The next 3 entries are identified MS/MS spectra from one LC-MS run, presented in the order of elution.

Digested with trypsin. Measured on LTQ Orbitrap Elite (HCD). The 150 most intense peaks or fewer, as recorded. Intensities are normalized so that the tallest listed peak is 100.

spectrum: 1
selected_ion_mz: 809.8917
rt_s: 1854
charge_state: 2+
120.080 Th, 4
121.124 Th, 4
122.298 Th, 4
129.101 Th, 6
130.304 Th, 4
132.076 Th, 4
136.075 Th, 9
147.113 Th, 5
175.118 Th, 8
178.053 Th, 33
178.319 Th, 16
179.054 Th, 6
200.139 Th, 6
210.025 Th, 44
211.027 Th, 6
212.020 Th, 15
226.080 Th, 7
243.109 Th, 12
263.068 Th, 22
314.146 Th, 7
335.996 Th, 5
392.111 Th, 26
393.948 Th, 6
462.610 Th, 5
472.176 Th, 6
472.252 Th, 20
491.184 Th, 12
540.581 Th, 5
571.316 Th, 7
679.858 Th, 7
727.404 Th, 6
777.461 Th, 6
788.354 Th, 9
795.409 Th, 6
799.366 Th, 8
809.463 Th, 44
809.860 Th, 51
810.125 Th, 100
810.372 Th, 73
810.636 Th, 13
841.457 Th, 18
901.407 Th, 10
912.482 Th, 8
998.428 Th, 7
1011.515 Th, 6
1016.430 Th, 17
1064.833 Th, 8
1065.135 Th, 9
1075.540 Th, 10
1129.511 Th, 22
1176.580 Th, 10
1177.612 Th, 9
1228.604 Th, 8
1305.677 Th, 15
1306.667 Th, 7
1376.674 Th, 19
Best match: NQAETYANGVVPEAR
Assignment confidence: 0.99
Could also be: nothing close
Precursor mass error: -3.6 ppm | Explained intensity: 20% | Bonds covered: 10 of 14 | Residues whose order the peaks leave open: N1-Q2, G9-V10, P12-A14
Peak identities: 136.075 (immonium Y), 175.118 (y1), 226.080 (b2-NH3), 243.109 (b2), 314.146 (b3), 472.252 (y4), 571.316 (y5), 727.404 (y7), 841.457 (y8), 912.482 (y9), 1075.540 (y10), 1129.511 (b11-H2O), 1176.580 (y11), 1376.674 (y13)

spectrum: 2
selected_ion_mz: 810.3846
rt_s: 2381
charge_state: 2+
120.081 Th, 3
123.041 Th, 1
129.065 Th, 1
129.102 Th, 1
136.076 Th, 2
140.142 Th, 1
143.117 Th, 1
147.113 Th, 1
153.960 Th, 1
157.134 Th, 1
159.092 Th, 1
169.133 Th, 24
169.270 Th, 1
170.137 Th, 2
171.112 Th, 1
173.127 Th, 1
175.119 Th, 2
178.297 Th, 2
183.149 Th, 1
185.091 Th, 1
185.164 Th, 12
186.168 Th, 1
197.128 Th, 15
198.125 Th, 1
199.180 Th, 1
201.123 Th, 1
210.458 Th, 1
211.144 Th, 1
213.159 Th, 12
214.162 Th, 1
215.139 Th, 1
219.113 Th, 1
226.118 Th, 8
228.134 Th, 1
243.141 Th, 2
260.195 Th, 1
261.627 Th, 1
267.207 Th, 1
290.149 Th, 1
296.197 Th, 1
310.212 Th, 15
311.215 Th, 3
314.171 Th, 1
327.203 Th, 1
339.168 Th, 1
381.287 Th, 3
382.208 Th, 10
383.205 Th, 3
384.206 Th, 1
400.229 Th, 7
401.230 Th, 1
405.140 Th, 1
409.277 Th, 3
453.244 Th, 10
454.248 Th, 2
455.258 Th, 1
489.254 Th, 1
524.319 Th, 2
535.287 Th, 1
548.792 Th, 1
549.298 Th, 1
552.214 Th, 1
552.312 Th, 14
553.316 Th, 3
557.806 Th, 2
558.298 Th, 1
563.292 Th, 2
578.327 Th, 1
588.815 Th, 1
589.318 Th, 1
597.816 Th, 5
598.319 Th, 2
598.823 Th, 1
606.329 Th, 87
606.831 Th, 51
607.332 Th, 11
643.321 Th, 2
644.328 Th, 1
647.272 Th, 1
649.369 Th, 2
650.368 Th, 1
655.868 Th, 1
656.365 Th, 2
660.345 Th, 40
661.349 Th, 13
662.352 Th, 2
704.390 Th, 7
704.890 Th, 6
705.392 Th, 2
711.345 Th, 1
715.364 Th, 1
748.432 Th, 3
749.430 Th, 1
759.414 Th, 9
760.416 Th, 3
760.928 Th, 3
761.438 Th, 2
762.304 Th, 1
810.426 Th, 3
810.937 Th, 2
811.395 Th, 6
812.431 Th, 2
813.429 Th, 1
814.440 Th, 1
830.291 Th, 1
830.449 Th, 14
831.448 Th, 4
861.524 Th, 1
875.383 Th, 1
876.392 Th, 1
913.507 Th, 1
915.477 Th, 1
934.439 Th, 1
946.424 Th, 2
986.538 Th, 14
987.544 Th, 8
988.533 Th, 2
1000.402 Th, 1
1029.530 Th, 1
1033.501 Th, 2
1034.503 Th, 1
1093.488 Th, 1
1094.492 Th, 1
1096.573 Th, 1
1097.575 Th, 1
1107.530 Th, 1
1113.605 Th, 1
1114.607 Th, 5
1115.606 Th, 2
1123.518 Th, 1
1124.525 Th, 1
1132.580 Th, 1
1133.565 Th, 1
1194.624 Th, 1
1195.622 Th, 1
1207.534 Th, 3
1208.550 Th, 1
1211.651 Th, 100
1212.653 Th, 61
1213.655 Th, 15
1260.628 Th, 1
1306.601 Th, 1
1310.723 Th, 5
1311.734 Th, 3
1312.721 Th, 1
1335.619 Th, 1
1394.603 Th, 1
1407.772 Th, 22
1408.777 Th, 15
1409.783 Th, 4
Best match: IEAVNFALDNDDGAR
Assignment confidence: 0.90
Could also be: nothing close
Precursor mass error: -2.5 ppm | Explained intensity: 2% | Bonds covered: 8 of 14 | Residues whose order the peaks leave open: I1-A3, N10-A14
Peak identities: 120.081 (immonium F), 175.119 (y1), 215.139 (a2), 314.171 (b3), 647.272 (y6), 762.304 (y7), 875.383 (y8), 876.392 (y8 M+1), 946.424 (y9), 1093.488 (y10), 1094.492 (y10 M+1), 1207.534 (y11), 1306.601 (y12)

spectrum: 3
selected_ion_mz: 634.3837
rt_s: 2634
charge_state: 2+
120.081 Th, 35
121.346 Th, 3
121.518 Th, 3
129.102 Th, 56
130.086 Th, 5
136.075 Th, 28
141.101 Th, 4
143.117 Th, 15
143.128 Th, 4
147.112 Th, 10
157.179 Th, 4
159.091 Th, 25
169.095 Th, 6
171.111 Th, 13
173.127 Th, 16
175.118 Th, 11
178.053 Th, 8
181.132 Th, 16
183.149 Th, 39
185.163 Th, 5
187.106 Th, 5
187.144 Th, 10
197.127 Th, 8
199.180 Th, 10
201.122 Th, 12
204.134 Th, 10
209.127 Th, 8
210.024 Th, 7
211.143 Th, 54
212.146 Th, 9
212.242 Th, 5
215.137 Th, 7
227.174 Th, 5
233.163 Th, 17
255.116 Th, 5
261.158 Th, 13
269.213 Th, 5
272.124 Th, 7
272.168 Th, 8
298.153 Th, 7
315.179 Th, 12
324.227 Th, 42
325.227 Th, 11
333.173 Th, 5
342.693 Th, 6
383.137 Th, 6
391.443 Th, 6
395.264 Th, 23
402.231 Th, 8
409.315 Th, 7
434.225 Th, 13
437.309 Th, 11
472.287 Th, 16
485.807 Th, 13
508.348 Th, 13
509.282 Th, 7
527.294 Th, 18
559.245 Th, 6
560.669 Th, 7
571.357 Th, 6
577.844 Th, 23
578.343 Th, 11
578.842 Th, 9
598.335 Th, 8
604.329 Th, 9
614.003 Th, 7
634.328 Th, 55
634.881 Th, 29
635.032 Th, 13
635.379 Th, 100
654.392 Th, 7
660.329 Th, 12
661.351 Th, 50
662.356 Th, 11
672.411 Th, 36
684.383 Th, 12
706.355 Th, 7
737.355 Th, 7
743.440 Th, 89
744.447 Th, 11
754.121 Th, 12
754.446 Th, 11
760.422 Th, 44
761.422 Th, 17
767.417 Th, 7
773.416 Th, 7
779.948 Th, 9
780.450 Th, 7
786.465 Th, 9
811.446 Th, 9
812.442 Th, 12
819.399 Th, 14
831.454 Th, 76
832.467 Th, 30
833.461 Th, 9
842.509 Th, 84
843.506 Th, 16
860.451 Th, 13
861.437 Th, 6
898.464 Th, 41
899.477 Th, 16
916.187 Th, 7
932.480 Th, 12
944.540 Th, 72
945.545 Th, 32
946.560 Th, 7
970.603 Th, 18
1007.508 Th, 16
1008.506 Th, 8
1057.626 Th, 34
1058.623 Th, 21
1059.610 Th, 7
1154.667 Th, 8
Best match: LPIIAVGGITEGK
Assignment confidence: 0.99
Could also be: nothing close
Precursor mass error: -1.5 ppm | Explained intensity: 37% | Bonds covered: 11 of 12 | Residues whose order the peaks leave open: G8-I9
Peak identities: 129.102 (y1-H2O), 130.086 (y1-NH3), 147.112 (y1), 183.149 (a2), 187.106 (y2-NH3), 204.134 (y2), 211.143 (b2), 212.146 (b2 M+1), 324.227 (b3), 325.227 (b3 M+1), 333.173 (y3), 395.264 (int. PIIA), 409.315 (a4), 434.225 (y4), 437.309 (b4), 508.348 (b5), 577.844 (y12++), 578.343 (y12++ M+1), 578.842 (y12++ M+2), 604.329 (y6), 661.351 (y7), 662.356 (y7 M+1), 760.422 (y8), 761.422 (y8 M+1), 831.454 (y9), 944.540 (y10), 945.545 (y10 M+1), 1057.626 (y11), 1058.623 (y11 M+1), 1154.667 (y12)